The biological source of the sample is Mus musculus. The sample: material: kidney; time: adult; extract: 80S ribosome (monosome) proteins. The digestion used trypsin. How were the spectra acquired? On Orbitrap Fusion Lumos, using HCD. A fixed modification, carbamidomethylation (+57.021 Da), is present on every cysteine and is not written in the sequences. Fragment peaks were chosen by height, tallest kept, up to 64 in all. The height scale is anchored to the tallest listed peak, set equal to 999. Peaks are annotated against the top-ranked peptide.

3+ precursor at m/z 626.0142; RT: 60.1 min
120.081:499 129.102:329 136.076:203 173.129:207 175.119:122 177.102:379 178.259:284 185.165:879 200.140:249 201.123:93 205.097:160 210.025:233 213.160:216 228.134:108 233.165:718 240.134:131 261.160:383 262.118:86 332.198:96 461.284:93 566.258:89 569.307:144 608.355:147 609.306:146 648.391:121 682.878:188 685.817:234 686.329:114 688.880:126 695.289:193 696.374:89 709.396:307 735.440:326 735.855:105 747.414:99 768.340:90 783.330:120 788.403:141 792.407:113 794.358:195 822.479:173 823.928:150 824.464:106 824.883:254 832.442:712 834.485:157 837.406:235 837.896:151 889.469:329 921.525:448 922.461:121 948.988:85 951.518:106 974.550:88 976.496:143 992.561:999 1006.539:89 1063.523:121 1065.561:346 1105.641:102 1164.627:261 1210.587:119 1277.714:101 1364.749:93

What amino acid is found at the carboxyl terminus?
Lysine (K)

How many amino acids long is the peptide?
It has 17 residues.

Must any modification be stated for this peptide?
No, there is none to report.

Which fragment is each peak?
185.165 a2, 832.442 y15^2+, 120.081 Imm-F, 1065.561 y9, 129.102 y1-H2O, 709.396 y6, 1164.627 y10, 213.160 b2, 682.878 y12^2+, 822.479 y7, 823.928 y15-NH3^2+, 608.355 y5, 951.518 y8, 1277.714 y11, 461.284 y4, 1364.749 y12

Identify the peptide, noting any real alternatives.
VIGNQSLVNELTFSARK, 0.99
Looks chimeric with: FLASVSTVLTSK, 2+, precursor 626.86. Ions: 261.160 b2, 332.198 b3, 648.391 y6, 834.485 y8, 921.525 y9, 992.561 y10, 1105.641 y11